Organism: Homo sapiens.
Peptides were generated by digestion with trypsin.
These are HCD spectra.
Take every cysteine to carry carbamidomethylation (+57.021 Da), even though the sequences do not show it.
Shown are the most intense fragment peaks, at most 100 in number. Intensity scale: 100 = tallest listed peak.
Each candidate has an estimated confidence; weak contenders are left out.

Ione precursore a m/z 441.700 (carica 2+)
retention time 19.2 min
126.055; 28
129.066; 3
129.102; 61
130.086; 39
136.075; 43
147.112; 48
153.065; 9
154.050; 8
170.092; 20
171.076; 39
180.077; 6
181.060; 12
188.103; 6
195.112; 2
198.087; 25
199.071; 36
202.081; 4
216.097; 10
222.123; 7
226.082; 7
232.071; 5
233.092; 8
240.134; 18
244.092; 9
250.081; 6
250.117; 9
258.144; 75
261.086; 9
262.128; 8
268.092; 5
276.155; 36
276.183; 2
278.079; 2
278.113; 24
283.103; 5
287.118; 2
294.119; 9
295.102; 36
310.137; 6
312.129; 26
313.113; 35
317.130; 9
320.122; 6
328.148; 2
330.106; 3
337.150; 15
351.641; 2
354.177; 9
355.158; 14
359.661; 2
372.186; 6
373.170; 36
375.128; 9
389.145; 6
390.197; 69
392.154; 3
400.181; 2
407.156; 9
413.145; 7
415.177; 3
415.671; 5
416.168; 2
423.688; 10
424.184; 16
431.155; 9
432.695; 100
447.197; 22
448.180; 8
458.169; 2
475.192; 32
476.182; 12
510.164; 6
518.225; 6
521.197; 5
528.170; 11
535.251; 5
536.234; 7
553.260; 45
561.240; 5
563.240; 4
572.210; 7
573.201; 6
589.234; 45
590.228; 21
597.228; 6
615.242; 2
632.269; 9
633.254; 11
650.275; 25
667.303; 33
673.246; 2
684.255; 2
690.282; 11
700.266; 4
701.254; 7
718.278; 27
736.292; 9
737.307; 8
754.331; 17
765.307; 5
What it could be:
#1 QSNYNEK (99%)
PTMs: none
Calculated mass: 881.3879 Da
Explained intensity: 64%
Bond coverage: 6 of 6
From protein: Ubiquitin carboxyl-terminal hydrolase MINDY-3 (MINDY3, Q9H8M7)
Neutral mass: 881.385 Da
Residues whose order the peaks leave open: none
Identified fragments:
129.102	y1-H2O
130.086	y1-NH3
136.075	immonium Y
147.112	y1
188.103	a2
198.087	b2-H2O
199.071	b2-NH3
202.081	internal SN
216.097	b2
226.082	internal NE-H2O
244.092	internal NE
250.117	internal NY-CO
258.144	y2-H2O
276.155	y2
278.113	internal NY
312.129	b3-H2O
313.113	b3-NH3
372.186	y3-H2O
373.170	y3-NH3
389.145	internal YNE-H2O
390.197	y3
392.154	internal NYN
407.156	internal YNE
432.695	precursor-H2O 2+
475.192	b4-H2O
521.197	internal NYNE
535.251	y4-H2O
536.234	y4-NH3
553.260	y4
589.234	b5-H2O
650.275	y5-NH3
667.303	y5
718.278	b6-H2O
736.292	b6
737.307	y6-NH3
754.331	y6